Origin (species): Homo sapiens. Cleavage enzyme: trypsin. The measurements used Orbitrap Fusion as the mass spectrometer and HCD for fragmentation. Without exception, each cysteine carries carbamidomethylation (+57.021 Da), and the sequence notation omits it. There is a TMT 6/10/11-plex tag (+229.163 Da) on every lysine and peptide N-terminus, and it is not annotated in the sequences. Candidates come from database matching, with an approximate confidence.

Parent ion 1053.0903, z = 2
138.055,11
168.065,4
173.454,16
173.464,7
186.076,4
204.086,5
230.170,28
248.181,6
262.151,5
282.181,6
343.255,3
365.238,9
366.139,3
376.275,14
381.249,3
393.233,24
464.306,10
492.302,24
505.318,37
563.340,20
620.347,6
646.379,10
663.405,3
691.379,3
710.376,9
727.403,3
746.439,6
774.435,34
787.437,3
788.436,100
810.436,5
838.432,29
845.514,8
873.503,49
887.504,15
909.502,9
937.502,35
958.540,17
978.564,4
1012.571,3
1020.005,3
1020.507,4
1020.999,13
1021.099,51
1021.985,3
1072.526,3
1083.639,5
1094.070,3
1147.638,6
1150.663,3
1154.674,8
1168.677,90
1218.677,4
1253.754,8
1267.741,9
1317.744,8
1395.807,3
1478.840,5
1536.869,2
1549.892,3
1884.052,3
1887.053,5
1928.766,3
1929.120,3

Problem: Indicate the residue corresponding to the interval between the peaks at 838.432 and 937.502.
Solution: Peak-to-peak difference 99.070; matches valine (V), residue mass 99.068.

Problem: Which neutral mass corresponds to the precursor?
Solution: Multiplying (m/z − 1.00728) by 2 gives a neutral mass of 2104.166 Da.

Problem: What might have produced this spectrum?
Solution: YVAM(+15.99)QVPIAVPADEK, 0.99

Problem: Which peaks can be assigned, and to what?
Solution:
230.17 whole tag
282.18 PIA internal
365.24 a1
376.28 y1
381.25 VPIA internal
393.23 b1
464.31 a2
492.30 b2
505.32 y2
563.34 b3
620.35 y3
646.38 b4-CH4SO
691.38 y4
710.38 b4
774.44 b5-CH4SO
788.44 y5
810.44 a5
838.43 b5
873.50 b6-CH4SO
887.50 y6
909.50 a6
937.50 b6
958.54 y7
1083.64 b8-CH4SO
1147.64 b8
1150.66 y9-H2O
1154.67 b9-CH4SO
1168.68 y9
1218.68 b9
1267.74 y10
1317.74 b10
1395.81 y11
1478.84 y12-CH4SO
1536.87 b13-CH4SO

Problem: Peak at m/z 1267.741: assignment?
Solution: Ion y10 is the peak at m/z 1267.741: the last 10 residues (VPIAVPADEK), charge 1+.

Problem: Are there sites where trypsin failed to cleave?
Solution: Count: 0.